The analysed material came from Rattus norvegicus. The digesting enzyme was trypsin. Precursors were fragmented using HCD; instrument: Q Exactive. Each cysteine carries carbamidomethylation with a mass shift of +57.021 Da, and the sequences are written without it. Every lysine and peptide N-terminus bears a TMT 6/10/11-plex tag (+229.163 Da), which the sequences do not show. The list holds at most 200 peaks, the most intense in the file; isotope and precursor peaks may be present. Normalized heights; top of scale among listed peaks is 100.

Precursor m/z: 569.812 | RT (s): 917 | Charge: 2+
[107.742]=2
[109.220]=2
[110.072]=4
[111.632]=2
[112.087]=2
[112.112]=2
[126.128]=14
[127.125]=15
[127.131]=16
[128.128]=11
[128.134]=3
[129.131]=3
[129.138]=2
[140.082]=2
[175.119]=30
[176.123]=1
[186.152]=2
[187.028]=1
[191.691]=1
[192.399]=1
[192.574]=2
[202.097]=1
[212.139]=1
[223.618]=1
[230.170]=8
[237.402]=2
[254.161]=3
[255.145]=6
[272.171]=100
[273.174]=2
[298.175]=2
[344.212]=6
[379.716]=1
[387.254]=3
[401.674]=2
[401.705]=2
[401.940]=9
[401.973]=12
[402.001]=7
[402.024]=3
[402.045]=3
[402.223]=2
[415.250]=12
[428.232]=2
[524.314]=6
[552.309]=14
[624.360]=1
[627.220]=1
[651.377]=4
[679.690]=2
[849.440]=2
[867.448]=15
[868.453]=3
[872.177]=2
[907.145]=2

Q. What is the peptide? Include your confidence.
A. NAHVTDPR (0.98)

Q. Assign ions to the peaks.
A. y1 (175.12), y2 (272.17), b1 (344.21), b2 (415.25), b3 (552.31), b4 (651.38), b6 (867.45), y2-H2O (254.16), y2-NH3 (255.15), b6-H2O (849.44), a2 (387.25), a3 (524.31), imm H (110.07), imm R-NH3 (112.09), tag ion (230.17), reporter (126.13), reporter (127.13), reporter (127.13), reporter (128.13), reporter (128.13), reporter (129.13), reporter (129.14), y1 iso1 (176.12), y2 iso1 (273.17), b6 iso1 (868.45)

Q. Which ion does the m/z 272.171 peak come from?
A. m/z 272.171 represents y2, namely the last 2 residues (PR), charge 1+.

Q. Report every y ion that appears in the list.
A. y1 and y2.